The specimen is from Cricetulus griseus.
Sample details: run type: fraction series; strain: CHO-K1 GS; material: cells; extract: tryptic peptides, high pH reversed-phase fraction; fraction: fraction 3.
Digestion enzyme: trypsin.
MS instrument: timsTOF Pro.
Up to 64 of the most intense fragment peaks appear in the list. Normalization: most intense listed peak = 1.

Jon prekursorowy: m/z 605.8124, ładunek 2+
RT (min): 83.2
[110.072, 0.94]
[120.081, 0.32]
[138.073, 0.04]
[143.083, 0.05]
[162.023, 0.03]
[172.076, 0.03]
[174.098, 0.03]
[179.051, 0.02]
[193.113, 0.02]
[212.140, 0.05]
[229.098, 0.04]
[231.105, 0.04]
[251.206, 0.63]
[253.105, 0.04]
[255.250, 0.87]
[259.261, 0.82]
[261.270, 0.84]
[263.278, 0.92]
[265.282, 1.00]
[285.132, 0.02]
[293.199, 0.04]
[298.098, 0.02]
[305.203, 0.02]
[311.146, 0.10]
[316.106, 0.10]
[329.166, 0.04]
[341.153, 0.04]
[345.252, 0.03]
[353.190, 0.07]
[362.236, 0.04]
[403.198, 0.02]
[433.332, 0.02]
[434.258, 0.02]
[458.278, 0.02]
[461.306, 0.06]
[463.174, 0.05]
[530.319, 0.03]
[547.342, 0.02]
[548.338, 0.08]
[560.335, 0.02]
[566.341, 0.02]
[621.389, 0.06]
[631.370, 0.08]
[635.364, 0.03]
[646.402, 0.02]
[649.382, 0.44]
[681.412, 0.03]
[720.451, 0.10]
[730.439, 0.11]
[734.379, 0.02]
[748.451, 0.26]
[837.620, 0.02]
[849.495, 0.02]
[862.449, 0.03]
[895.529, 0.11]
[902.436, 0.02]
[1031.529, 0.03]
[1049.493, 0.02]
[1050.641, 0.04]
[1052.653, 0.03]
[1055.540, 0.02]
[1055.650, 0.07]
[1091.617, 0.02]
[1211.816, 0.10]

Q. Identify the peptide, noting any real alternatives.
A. [+304.2071]-GVSTVFHC[+57.0215] (firm, 99%)

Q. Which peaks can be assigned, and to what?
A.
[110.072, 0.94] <H immonium>
[120.081, 0.32] <F immonium>
[138.073, 0.04] <?>
[143.083, 0.05] <?>
[162.023, 0.03] <?>
[172.076, 0.03] <?>
[174.098, 0.03] <?>
[179.051, 0.02] <y(1)>
[193.113, 0.02] <?>
[212.140, 0.05] <?>
[229.098, 0.04] <?>
[231.105, 0.04] <?>
[251.206, 0.63] <?>
[253.105, 0.04] <?>
[255.250, 0.87] <?>
[259.261, 0.82] <?>
[261.270, 0.84] <?>
[263.278, 0.92] <?>
[265.282, 1.00] <?>
[285.132, 0.02] <?>
[293.199, 0.04] <?>
[298.098, 0.02] <y(2)-18>
[305.203, 0.02] <?>
[311.146, 0.10] <?>
[316.106, 0.10] <y(2)>
[329.166, 0.04] <?>
[341.153, 0.04] <?>
[345.252, 0.03] <?>
[353.190, 0.07] <?>
[362.236, 0.04] <b(1)>
[403.198, 0.02] <?>
[433.332, 0.02] <?>
[434.258, 0.02] <?>
[458.278, 0.02] <?>
[461.306, 0.06] <b(2)>
[463.174, 0.05] <y(3)>
[530.319, 0.03] <b(3)-18>
[547.342, 0.02] <?>
[548.338, 0.08] <b(3)>
[560.335, 0.02] <?>
[566.341, 0.02] <?>
[621.389, 0.06] <a(4)>
[631.370, 0.08] <b(4)-18>
[635.364, 0.03] <?>
[646.402, 0.02] <?>
[649.382, 0.44] <b(4)>
[681.412, 0.03] <?>
[720.451, 0.10] <?>
[730.439, 0.11] <b(5)-18>
[734.379, 0.02] <?>
[748.451, 0.26] <b(5)>
[837.620, 0.02] <?>
[849.495, 0.02] <?>
[862.449, 0.03] <?>
[895.529, 0.11] <b(6)>
[902.436, 0.02] <?>
[1031.529, 0.03] <?>
[1049.493, 0.02] <?>
[1050.641, 0.04] <?>
[1052.653, 0.03] <?>
[1055.540, 0.02] <?>
[1055.650, 0.07] <?>
[1091.617, 0.02] <?>
[1211.816, 0.10] <?>